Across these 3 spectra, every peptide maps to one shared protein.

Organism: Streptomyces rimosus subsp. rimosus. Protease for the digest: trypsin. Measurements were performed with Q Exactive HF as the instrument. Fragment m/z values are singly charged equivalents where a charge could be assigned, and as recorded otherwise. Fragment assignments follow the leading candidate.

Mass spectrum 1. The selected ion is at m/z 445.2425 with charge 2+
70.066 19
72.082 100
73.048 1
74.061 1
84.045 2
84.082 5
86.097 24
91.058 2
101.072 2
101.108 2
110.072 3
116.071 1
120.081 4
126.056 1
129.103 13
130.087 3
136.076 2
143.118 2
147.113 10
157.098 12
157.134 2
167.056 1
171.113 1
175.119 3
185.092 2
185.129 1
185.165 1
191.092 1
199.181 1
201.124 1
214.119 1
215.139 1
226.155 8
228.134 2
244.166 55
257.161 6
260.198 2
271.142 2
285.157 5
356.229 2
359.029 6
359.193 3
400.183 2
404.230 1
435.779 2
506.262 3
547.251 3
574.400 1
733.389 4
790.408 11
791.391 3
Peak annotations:
ion	m/z
y1 +K	147.113
y2 +P	244.166
y3 +D	359.193
y4 +F	506.262
y7 +GGL	733.389
y8 +G	790.408
b2 +VG	157.098
b3 +G	214.119
b4 +G	271.142
y1-NH3	130.087
y2-H2O	226.155
a2	129.103
internal GL-CO	143.118
internal GL	171.113
internal GGL	228.134
internal GGGL	285.157
Imm-P	70.066
Imm-V	72.082
Imm-K-NH3	84.082
Imm-L/I	86.097
Imm-K	101.108
Imm-F	120.081
Best candidate: VGGGLFDPK (prob. 0.99)

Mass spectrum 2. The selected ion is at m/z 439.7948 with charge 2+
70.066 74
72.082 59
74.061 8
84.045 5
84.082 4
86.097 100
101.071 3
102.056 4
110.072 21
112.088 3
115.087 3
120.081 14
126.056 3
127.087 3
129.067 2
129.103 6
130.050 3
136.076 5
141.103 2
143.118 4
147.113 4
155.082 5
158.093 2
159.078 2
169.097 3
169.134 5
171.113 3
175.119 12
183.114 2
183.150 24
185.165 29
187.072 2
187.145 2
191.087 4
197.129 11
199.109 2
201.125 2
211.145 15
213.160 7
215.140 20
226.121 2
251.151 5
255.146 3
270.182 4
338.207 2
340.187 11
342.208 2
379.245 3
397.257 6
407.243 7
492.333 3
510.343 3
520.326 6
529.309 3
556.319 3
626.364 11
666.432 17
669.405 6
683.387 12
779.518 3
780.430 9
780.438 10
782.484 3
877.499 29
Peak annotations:
ion	m/z
y1 +K	147.113
y3 +HL	397.257
y4 +I	510.343
y6 +GV	666.432
y7 +L	779.518
b2 +VL	213.160
b3 +G	270.182
y1-H2O	129.103
y3-H2O	379.245
y4-H2O	492.333
a2	185.165
internal GVIH	407.243
Imm-V	72.082
Imm-K-NH3	84.082
Imm-L/I	86.097
Imm-H	110.072
Best candidate: VLGVIHLK (prob. 0.98)

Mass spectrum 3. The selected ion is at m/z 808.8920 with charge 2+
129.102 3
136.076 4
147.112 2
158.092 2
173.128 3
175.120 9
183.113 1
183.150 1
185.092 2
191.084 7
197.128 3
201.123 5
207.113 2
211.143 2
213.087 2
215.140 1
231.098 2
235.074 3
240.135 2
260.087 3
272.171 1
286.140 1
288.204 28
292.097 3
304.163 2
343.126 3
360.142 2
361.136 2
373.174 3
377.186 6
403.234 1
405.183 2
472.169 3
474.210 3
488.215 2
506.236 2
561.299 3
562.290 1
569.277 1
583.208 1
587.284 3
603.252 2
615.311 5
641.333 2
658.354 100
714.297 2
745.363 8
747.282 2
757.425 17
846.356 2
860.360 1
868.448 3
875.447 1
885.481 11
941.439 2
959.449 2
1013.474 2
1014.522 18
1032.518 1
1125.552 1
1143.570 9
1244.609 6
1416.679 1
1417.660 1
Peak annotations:
ion	m/z
y1 +R	175.120
y2 +L	288.204
y3 +D	403.234
y5 +GT	561.299
y6 +P	658.354
y7 +V	757.425
y8 +Q	885.481
y9 +E	1014.522
y10 +E	1143.570
y11 +T	1244.609
y13 +GD	1416.679
b2 +LS	201.123
b4 +GD	373.174
b5 +T	474.210
b6 +E	603.252
b8 +EQ	860.360
b9 +V	959.449
y1-NH3	158.092
y6-NH3	641.333
y8-NH3	868.448
y10-H2O	1125.552
b2-H2O	183.113
b3-H2O	240.135
b7-H2O	714.297
b9-H2O	941.439
a2	173.128
internal VP	197.128
internal TE-H2O	213.087
internal TE	231.098
internal SGD	260.087
internal TEE	360.142
internal SGDT	361.136
Best candidate: LSGDTEEQVPGTDLR (prob. 0.99)

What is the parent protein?
Potassium-transporting ATPase ATP-binding subunit (kdpB1, A0ABY3YXL4).

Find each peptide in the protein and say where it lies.
VGGGLFDPK (26-34), LSGDTEEQVPGTDLR (125-139), VLGVIHLK (460-467).

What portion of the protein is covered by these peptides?
Of the 704 residues in the protein, the peptides cover 32, or 5%.